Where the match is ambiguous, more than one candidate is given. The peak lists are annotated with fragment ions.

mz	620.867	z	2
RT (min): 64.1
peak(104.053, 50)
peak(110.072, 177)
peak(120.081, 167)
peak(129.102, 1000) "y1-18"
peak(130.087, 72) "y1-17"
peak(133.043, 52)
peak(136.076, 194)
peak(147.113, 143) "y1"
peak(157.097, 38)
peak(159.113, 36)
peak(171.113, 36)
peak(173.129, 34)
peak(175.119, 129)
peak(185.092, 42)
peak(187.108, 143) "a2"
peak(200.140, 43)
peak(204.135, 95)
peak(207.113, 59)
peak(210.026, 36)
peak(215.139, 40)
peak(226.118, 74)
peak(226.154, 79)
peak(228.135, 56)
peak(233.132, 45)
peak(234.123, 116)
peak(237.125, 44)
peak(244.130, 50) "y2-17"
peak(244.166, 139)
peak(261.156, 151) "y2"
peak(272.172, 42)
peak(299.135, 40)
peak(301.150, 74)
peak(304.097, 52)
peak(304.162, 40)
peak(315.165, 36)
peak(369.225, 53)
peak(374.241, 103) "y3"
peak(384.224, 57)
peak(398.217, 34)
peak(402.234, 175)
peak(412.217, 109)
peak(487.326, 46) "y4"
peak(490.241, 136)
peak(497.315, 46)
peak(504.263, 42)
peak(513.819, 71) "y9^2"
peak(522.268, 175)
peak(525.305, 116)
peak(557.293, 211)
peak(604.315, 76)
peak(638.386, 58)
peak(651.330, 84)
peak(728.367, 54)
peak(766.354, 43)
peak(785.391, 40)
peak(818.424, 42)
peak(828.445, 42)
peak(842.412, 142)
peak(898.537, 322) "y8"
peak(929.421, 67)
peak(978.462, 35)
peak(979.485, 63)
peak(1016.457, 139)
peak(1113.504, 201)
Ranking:
1. DVKPSNILINK (almost certain)
Modifications: none
Formula: C55H97N15O17
Backbone bonds with an ion: 6 of 10
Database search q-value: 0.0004
Protein match: mitogen-activated protein kinase kinase (DPMN_024512, A0A9D4LP16)
Residues the ladder does not order: D1-V2, P4-I7

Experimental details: The specimen is from Dreissena rostriformis bugensis. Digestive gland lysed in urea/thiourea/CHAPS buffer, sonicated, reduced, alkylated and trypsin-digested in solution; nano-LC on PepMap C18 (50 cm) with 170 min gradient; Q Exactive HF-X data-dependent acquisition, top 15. Proteins were cut into peptides with trypsin. Measurements were performed with Q Exactive HF-X as the instrument.